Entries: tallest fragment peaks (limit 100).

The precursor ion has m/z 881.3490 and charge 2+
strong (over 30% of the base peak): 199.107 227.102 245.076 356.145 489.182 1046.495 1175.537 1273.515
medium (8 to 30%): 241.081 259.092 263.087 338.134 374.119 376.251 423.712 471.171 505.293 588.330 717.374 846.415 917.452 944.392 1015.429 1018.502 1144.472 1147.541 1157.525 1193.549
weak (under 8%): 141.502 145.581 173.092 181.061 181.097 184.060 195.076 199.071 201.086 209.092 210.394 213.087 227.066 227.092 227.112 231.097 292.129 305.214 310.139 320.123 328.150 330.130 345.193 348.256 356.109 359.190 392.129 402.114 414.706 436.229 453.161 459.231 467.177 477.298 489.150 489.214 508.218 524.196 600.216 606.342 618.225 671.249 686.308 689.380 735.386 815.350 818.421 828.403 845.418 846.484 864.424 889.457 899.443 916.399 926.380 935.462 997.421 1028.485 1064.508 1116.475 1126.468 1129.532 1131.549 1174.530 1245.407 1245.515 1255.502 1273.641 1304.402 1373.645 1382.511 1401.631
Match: [TMTpro]-AET[Phospho]EEAEEPEED, secure
Modified residues: a TMTpro tag on the N-terminus and phosphorylation on T3
Molecular formula: C62[13C]7H106N13[15N]2O36P
Error: -0.2 ppm
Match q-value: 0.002
From protein: Microtubule-associated protein 1B (MAP1B, P46821)
Taxon: Homo sapiens
Fragment annotation: 173.09 -> EA-CO internal; 199.11 -> EP-CO internal; 201.09 -> EA internal; 209.09 -> EP-H2O internal; 227.10 -> EP internal; 231.10 -> EE-CO internal; 241.08 -> EE-H2O internal; 245.08 -> y2-H2O; 259.09 -> EE internal; 263.09 -> y2; 305.21 -> whole tag; 330.13 -> EEA internal; 338.13 -> EEP-H2O internal; 348.26 -> a1; 356.15 -> EEP internal; 374.12 -> y3-H2O; 376.25 -> b1; 392.13 -> y3; 471.17 -> y4-H2O; 477.30 -> a2; 489.18 -> y4; 505.29 -> b2; 588.33 -> b3-H3PO4; 600.22 -> y5-H2O; 618.23 -> y5; 686.31 -> b3; 717.37 -> b4-H3PO4; 815.35 -> b4; 846.42 -> b5-H3PO4; 916.40 -> a5; 917.45 -> b6-H3PO4; 926.38 -> b5-H2O; 944.39 -> b5; 997.42 -> b6-H2O; 1015.43 -> b6; 1046.50 -> b7-H3PO4; 1116.48 -> a7; 1126.47 -> b7-H2O; 1144.47 -> b7; 1175.54 -> b8-H3PO4; 1245.52 -> a8; 1255.50 -> b8-H2O; 1273.52 -> b8; 1401.63 -> b10-H3PO4

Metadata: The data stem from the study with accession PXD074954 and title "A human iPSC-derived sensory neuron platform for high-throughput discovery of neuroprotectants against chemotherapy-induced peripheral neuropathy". Biological source: Homo sapiens. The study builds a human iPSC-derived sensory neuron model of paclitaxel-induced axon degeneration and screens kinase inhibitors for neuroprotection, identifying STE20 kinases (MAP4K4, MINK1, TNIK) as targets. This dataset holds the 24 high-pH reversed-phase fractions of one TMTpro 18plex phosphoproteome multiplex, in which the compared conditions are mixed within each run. Conditions of this sample: run type: fraction series; extract: Fe-NTA phosphopeptide enrichment; fraction: 15. The protease here was trypsin. Setup: Orbitrap Ascend, HCD.